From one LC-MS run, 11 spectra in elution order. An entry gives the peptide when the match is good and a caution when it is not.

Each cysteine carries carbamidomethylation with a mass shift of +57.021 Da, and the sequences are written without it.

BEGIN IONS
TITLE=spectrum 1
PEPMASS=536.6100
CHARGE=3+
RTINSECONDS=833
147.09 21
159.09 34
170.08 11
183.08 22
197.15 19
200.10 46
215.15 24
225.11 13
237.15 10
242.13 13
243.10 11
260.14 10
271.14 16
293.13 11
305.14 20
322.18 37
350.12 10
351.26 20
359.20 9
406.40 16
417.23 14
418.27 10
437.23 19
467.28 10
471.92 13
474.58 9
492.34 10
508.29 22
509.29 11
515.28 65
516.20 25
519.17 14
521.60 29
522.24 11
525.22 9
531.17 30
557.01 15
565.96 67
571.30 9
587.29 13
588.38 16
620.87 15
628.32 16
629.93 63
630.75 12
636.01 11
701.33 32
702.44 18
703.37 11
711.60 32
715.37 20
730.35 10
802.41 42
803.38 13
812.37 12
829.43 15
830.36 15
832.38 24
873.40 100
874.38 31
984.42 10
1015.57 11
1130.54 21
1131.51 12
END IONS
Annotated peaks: 147.09 y1 +K; 588.38 y5; 701.33 y6 +I; 351.26 y6++; 830.36 y7 +E; 1015.57 y9 +GQ; 508.29 y9++; 1130.54 y10 +N[Deamidated]; 565.96 y10++; 629.93 y11++ +K; 711.60 y12++ +Y; 350.12 b2 +WY; 571.30 y5-NH3; 628.32 b10-H2O++; 322.18 a2; 159.09 W immonium; 702.44 y6 iso1; 1131.51 y10 iso1
Proposed sequence: WYKN[Deamidated]GQEIRPSTK
Confidence in the match: very strong
Other possibilities: -
Molecular formula: C72H110N20O22
From protein: Myosin-binding protein C, slow-type (MYBPC1, Q00872)
Species: Homo sapiens
Order taken from the database: G5-Q6, R9-T12

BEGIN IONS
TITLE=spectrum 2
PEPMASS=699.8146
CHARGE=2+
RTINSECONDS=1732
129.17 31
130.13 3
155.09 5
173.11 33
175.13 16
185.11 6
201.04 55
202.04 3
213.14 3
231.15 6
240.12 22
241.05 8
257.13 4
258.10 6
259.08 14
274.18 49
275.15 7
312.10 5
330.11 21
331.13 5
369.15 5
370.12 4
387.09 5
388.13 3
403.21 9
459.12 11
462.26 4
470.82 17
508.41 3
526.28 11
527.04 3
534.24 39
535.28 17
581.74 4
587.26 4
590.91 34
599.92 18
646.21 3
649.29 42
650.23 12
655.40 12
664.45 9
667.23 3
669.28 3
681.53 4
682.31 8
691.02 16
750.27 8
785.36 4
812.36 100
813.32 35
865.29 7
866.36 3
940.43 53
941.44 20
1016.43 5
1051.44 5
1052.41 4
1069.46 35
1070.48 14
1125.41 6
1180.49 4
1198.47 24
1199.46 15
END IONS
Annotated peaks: 175.13 y1 +R; 274.18 y2 +V; 403.21 y3 +E; 534.24 y4 +M; 649.29 y5 +D; 812.36 y6 +Y; 940.43 y7 +K; 470.82 y7++; 1069.46 y8 +E; 1198.47 y9 +E; 599.92 y9++; 664.45 y10++ +E; 201.04 b2 +AE; 330.11 b3 +E; 459.12 b4 +E; 587.26 b5 +K; 750.27 b6 +Y; 865.29 b7 +D; 1125.41 b9 +ME; 257.13 y2-NH3; 1051.44 y8-H2O; 526.28 y8-H2O++; 1180.49 y9-H2O; 590.91 y9-H2O++; 655.40 y10-H2O++; 312.10 b3-H2O; 173.11 a2; 691.02 precursor-H2O++; 650.23 y5 iso1; 813.32 y6 iso1; 866.36 b7 iso1; 941.44 y7 iso1; 1070.48 y8 iso1; 1199.46 y9 iso1
Proposed sequence: AEEEKYDMEVR
Confidence in the match: very strong
Other possibilities: -
Molecular formula: C58H91N15O23S
From protein: Troponin I, fast skeletal muscle (TNNI2, P48788)
Species: Homo sapiens
Order taken from the database: none

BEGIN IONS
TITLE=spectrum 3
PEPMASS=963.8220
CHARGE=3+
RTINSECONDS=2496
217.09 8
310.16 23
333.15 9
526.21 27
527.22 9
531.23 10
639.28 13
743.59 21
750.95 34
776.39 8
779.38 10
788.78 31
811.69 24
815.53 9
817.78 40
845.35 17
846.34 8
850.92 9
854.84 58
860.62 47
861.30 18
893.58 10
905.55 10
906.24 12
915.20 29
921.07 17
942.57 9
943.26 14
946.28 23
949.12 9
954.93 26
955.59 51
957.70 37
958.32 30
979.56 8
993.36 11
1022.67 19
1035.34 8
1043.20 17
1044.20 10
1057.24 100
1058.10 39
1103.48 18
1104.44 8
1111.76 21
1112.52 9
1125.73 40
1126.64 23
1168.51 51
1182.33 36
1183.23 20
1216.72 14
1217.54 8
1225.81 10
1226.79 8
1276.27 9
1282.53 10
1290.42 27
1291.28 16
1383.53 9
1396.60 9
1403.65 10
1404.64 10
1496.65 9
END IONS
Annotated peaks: 310.16 y2 +YK; 526.21 y4 +SE; 639.28 y5 +L; 776.39 y6 +H; 1403.65 y12; 893.58 y15++ +LLR; 958.32 y16++ +E; 1022.67 y17++ +E; 815.53 y20+++ +RED; 845.35 b7; 1103.48 b9 +EE; 743.59 b12++ +LLR; 942.57 b16++; 993.36 b17++ +T; 1057.24 b18++ +Q; 1125.73 b19++ +H; 750.95 b19+++; 1182.33 b20++ +L; 788.78 b20+++; 1225.81 b21++ +S; 817.78 b21+++; 1290.42 b22++ +E; 860.62 b22+++; 949.12 y16-H2O++; 217.09 a2; 1216.72 b10 or b21-H2O++; 957.70 precursor-H2O+++; 527.22 y4 iso1; 846.34 b7 iso1; 1104.44 b9 iso1; 1404.64 y12 iso1
Proposed sequence: IMAEREDEELLRPVTTTQHLSEYK with an M+1 precursor
Confidence in the match: very strong
Other possibilities: -
Molecular formula: C124H202N34O43S
From protein: Titin (TTN, Q8WZ42)
Species: Homo sapiens
Order taken from the database: I1-E4, R5-D7, L10-R12, P13-T16, Y23-K24

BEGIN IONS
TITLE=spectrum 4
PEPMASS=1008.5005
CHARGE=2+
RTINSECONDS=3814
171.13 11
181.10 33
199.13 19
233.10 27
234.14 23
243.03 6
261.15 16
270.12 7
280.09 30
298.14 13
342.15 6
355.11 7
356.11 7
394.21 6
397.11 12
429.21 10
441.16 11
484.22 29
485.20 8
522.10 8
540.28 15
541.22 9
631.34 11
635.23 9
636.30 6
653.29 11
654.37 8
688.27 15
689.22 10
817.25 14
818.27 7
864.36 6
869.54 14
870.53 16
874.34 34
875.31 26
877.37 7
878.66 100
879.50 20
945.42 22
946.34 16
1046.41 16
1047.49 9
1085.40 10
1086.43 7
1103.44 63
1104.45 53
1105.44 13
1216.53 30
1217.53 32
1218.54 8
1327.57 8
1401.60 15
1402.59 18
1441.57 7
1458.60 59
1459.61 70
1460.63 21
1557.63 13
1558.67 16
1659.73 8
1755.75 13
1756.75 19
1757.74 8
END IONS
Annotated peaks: 234.14 y2 +SK; 397.11 y3 +Y; 484.22 y4 +S; 631.34 y5 +F; 688.27 y6 +G; 817.25 y7 +Q[Deamidated]; 874.34 y8 +G; 945.42 y9 +A; 1046.41 y10 +T; 1103.44 y11 +G; 1216.53 y12 +L; 1401.60 y14 +GQ; 1458.60 y15 +G; 1557.63 y16 +V; 1755.75 y18 +PT; 878.66 y18++; 261.15 b2 +FL; 1085.40 y11-H2O; 1327.57 y13-NH3; 1441.57 y15-NH3; 869.54 y18-H2O++; 243.03 b2-H2O; 441.16 b4-H2O; 540.28 b5-H2O; 233.10 a2; 485.20 y4 iso1; 818.27 y7 iso1; 946.34 y9 iso1; 1047.49 y10 iso1; 1104.45 y11 iso1
Proposed sequence: FLPTVGGQLGTAGQ[Deamidated]GFSYSK
Confidence in the match: strong
Other possibilities: -
Molecular formula: C92H138N22O29
From protein: Myozenin-1 (MYOZ1, Q9NP98)
Species: Homo sapiens
Order taken from the database: F1-L2, P3-T4, G7-Q8, S19-K20

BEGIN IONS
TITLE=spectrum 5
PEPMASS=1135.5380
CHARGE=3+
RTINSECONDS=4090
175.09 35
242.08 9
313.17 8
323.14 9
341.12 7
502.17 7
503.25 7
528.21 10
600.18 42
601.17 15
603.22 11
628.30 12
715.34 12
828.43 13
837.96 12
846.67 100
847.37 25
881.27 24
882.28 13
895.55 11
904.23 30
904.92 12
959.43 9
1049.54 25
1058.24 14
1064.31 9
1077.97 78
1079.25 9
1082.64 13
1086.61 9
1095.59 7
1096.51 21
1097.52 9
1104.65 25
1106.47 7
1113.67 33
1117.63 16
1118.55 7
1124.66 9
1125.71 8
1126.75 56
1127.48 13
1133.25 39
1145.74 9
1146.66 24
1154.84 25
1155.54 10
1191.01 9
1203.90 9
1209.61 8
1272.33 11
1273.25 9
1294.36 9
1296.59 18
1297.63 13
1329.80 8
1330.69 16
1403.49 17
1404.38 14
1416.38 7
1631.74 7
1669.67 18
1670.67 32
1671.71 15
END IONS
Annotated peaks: 175.09 y1 +R; 502.17 y4 +QAQ; 715.34 y6 +NV; 828.43 y7 +I; 959.43 y8 +M; 1096.51 y9 +H; 1209.61 y10 +L; 1296.59 y11 +S; 1154.84 b21++; 1095.59 y29-H2O+++; 1297.63 y11 iso1
Proposed sequence: TN[Deamidated]PGSVFDYDPAEDNIQSRSLHMINVQAQR with an M+1 precursor
Confidence in the match: very weak
Other possibilities: TNPGSVFDYDPAEDN[Deamidated]IQSRSLHMINVQAQR with an M+1 precursor (very weak); TNPGSVFDYDPAEDNIQ[Deamidated]SRSLHMINVQAQR with an M+1 precursor (very weak)
From protein: Nebulin (NEB, P20929)
Species: Homo sapiens

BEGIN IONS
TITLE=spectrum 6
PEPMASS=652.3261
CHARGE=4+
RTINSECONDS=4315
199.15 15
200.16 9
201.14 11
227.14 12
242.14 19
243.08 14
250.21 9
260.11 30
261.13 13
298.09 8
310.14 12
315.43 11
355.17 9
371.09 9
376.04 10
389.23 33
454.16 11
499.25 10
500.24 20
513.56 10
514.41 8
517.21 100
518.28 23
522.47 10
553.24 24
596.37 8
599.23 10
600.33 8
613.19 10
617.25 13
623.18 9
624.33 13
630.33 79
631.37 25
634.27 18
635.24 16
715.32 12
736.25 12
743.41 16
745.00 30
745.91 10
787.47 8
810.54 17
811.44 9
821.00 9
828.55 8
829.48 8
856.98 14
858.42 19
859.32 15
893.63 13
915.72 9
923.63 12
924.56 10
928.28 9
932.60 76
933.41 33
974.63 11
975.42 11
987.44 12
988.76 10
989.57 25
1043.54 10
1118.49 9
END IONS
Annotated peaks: 260.11 y2 +AR[Methyl]; 389.23 y3 +E; 517.21 y4 +Q; 630.33 y5 +L; 743.41 y6 +I; 858.42 y7 +D; 987.44 y8 +E; 1118.49 y9 +M; 624.33 y10++ +E; 499.25 b4; 715.32 b6 +TD; 828.55 b7 +I; 1043.54 b9 +SQ; 522.47 b9++; 745.00 b13++; 810.54 b14++ +M; 932.60 b16++ +ED; 242.14 y2-H2O; 500.24 y4-NH3; 518.28 y4 iso1; 631.37 y5 iso1
Proposed sequence: KKLETDISQMQGEMEDILQEAR[Methyl]
Confidence in the match: moderate
Other possibilities: KKLETDISQMQGEMEDILQE[Methyl]AR (very weak)
Localization is not certain.
From protein: Myosin-2 (MYH2, Q9UKX2)
Species: Homo sapiens

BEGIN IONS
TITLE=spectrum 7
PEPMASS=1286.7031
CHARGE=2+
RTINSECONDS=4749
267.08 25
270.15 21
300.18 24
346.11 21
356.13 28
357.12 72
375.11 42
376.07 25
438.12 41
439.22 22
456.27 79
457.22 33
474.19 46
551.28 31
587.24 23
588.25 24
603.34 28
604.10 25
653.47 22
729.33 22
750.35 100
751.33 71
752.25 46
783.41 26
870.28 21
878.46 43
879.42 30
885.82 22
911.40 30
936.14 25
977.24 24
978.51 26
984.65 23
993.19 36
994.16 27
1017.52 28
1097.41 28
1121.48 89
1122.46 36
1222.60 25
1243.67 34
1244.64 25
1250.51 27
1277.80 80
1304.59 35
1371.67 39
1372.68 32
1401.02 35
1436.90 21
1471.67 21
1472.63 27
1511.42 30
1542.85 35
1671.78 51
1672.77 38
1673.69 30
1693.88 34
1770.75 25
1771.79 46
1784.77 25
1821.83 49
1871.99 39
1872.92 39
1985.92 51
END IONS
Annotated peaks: 653.47 y5; 750.35 y6 +P; 878.46 y7 +K; 1243.67 y10 +HQ[Deamidated]V; 1372.68 y11 +E; 1471.67 y12 +V; 1542.85 y13 +A; 1671.78 y14 +E; 1770.75 y15 +V; 885.82 y15++; 1871.99 y16 +T; 993.19 y17++ +L; 474.19 b5; 587.24 b6 +I; 1693.88 b16; 1821.83 b17 +K; 911.40 b17++; 270.15 b3-H2O; 357.12 b4-H2O; 456.27 b5-H2O; 783.41 b8-H2O; 375.11 b4 or y3; 457.22 b5-H2O iso1; 879.42 y7 iso1; 1244.64 y10 iso1; 1672.77 y14 iso1; 1872.92 y16 iso1
Proposed sequence: SSISVILTVEAVEHQ[Deamidated]VKPMFVEK with an M+1 precursor
Confidence in the match: strong
Other possibilities: -
Molecular formula: C116H191N27O36S
From protein: Titin (TTN, Q8WZ42)
Species: Homo sapiens
Order taken from the database: S1-V5, H14-V16, M19-K23

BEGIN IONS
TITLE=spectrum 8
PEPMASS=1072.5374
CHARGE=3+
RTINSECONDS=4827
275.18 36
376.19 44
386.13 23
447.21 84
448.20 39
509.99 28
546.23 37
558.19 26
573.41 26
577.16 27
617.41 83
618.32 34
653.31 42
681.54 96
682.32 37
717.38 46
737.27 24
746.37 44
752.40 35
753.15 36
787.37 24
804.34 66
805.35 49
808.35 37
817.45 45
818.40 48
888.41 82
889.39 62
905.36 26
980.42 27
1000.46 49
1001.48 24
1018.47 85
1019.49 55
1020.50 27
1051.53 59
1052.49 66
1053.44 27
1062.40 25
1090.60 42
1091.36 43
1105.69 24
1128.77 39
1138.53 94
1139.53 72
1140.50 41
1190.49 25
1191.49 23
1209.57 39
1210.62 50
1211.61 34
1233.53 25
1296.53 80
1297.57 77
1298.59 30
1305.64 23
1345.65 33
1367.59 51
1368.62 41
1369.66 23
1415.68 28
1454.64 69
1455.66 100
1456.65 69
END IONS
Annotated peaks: 275.18 y3 +GAK; 376.19 y4 +T; 447.21 y5 +A; 546.23 y6 +V; 617.41 y7 +A; 746.37 y8 +E; 817.45 y9 +A; 888.41 y10 +A; 1051.53 y11 +Y; 1138.53 y12 +S; 1209.57 y13 +A; 1296.53 y14 +S; 1367.59 y15 +A; 1454.64 y16 +S; 577.16 b5; 804.34 b7 +QV; 905.36 b8 +T; 1018.47 b9 +I; 509.99 b9++; 1105.69 b10 +S; 1233.53 b12 +GA; 787.37 b7-NH3; 1000.46 b9-H2O; 1415.68 b15-NH3; 1190.49 b26-H2O++; 618.32 y7 iso1; 1019.49 b9 iso1; 1139.53 y12 iso1; 1297.57 y14 iso1; 1368.62 y15 iso1
Proposed sequence: YGVQEQVTISGAAGAAASVSASASYAAEAVATGAK with an M+1 precursor
Confidence in the match: strong
Other possibilities: -
Molecular formula: C137H220N38O51
From protein: Titin (TTN, Q8WZ42)
Species: Homo sapiens
Order taken from the database: Y1-E5, Q6-V7, G11-A12, A13-V19, G33-K35

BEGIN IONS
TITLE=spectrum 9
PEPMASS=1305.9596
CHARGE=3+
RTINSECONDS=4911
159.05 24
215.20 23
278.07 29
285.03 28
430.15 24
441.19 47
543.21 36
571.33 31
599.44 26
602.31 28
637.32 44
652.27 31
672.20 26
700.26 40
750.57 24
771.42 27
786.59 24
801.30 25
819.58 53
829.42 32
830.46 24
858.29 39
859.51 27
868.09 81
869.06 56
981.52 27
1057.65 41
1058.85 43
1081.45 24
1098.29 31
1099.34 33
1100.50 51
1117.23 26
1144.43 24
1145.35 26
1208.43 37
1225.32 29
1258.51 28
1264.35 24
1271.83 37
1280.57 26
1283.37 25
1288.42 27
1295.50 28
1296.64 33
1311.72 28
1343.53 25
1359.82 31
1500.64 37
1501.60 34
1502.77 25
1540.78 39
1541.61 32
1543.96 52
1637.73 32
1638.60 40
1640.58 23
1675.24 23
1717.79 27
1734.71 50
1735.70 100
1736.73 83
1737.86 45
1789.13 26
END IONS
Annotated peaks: 278.07 y2 +MK; 441.19 y3 +Y; 637.32 y5 +PV; 1280.57 y10; 1540.78 y12 +PY; 1637.73 y13 +P; 819.58 y13++; 1734.71 y14 +P; 868.09 y14++; 1057.65 y17++ +YGC; 1271.83 y20++ +EWL; 571.33 b5; 700.26 b6 +E; 829.42 b7 +E; 1144.43 b10 +PSM; 1258.51 b11 +N; 1500.64 b13 +LE; 1717.79 y14-NH3; 1081.45 b18-H2O++; 801.30 a7; 159.05 W immonium; 1501.60 b13 iso1; 1541.61 y12 iso1
Proposed sequence: KVLMVEEPSMNLEWLYGCPPPYHTFEEPVYMK with an M+2 precursor
Confidence in the match: very strong
Other possibilities: -
Molecular formula: C181H265N39O50S4
From protein: Cytochrome c oxidase subunit 1 (MT-CO1, P00395)
Species: Homo sapiens
Order taken from the database: K1-V5, P8-M10, W14-L15, Y16-C18, P21-Y22, H23-E27, P28-V29, M31-K32

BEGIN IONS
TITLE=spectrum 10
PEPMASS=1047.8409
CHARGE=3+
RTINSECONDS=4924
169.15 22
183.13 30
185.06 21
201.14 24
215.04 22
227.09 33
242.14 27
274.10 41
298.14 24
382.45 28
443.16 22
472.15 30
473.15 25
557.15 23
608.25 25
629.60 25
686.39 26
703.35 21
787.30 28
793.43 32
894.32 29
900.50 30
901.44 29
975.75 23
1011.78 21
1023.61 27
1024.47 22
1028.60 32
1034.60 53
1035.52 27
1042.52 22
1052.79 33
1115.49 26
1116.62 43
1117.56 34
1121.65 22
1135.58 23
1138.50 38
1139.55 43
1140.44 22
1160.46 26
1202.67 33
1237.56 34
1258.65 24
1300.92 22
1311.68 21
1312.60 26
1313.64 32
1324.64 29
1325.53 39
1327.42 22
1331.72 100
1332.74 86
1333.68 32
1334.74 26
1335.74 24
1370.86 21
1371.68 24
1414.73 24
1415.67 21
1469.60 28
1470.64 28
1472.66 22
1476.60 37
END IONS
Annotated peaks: 608.25 y6; 793.43 y8 +GQ; 894.32 y9 +T; 1023.61 y10 +E; 1138.50 y11 +D; 1237.56 y12 +V; 1324.64 y13 +S; 1121.65 y21++; 787.30 b7; 900.50 b8 +L; 1028.60 b9 +Q; 1371.68 b12 +DN[Deamidated]I; 686.39 b12++; 1470.64 b13 +V; 201.14 y2-NH3; 227.09 b2-NH3; 1115.49 b20-H2O++ or a10; 1258.65 b11 or b23-H2O++; 1024.47 y10 iso1
Proposed sequence: KDPEGLFLQDN[Deamidated]IVAEFSVDETGQMSATAK
Confidence in the match: moderate
Other possibilities: KDPEGLFLQ[Deamidated]DNIVAEFSVDETGQMSATAK (very weak); KDPEGLFLQDNIVAEFSVDETGQMSATAK with an M+1 precursor (very weak)
From protein: Retinol-binding protein 4 (RBP4, P02753)
Species: Homo sapiens

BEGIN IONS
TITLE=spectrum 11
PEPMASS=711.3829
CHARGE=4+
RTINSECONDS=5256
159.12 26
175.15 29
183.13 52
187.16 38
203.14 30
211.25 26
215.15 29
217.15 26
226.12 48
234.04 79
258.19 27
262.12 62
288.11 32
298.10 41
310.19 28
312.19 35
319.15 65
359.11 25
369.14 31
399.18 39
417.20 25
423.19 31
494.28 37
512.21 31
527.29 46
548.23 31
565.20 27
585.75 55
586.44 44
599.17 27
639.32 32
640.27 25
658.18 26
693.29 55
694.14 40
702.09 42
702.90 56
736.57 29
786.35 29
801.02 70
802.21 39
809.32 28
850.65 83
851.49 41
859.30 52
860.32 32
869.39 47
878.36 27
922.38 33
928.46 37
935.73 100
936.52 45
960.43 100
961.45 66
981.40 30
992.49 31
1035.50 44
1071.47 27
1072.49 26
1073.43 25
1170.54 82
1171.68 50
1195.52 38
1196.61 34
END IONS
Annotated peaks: 310.19 y2 +YK; 639.32 y5 +TVE; 859.30 y7 +GY; 960.43 y8 +T; 1170.54 y10 +PI; 203.14 b2 +TT; 417.20 b4 +IT; 801.02 b15++; 992.49 b19++; 175.15 a2; 288.11 a3; 809.32 y15++ or y22+++; 159.12 W immonium; 860.32 y7 iso1; 961.45 y8 iso1; 1171.68 y10 iso1
Proposed sequence: TTITIAWVKPLFDGGAPITGYTVEYK with an M+1 precursor
Confidence in the match: strong
Other possibilities: -
Molecular formula: C135H205N29O38
From protein: Titin (TTN, Q8WZ42)
Species: Homo sapiens
Order taken from the database: I3-T4, I5-G15, P17-I18, G20-Y21, T22-E24, Y25-K26

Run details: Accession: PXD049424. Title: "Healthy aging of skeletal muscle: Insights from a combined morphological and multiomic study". Biological source: Homo sapiens. Digestion enzyme: trypsin. Peptides were fragmented with HCD and the spectra were recorded on Orbitrap Fusion Lumos. Fragment masses are of low resolution, good to about 0.5 m/z.